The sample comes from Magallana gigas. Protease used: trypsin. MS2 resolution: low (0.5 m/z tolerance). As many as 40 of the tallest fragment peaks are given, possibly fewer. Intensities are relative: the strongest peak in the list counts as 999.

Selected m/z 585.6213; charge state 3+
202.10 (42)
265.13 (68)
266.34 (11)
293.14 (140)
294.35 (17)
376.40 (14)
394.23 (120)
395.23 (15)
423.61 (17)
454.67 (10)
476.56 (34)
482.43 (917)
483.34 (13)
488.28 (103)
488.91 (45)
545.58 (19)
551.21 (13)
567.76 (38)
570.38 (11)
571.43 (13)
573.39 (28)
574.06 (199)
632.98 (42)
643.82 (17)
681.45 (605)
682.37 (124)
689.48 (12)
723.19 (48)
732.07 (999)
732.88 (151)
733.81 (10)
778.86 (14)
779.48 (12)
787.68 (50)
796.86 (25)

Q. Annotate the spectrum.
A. y10++ = 632.98, y11++ = 681.45, y12++ = 732.07, y12+++ = 488.28, y13++ = 796.86, b2 = 293.14, b3 = 394.23, y12-H2O+++ = 482.43, a2 = 265.13, b3 M+1 = 395.23

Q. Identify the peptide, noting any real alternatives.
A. YETPYQQGVTHYLR 0.99

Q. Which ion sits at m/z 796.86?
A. The peak at m/z 796.86 belongs to y13++, i.e. the last 13 residues (ETPYQQGVTHYLR), charge 2+.

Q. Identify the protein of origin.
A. Cytochrome b-c1 complex subunit 2, mitochondrial (A0A8W8MH45), residues 66 to 79; it is shared, with other genes numbering 2.

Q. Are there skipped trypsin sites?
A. Zero.

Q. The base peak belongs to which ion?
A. mz=732.07; ion=y12++; description=the last 12 residues (TPYQQGVTHYLR), charge 2+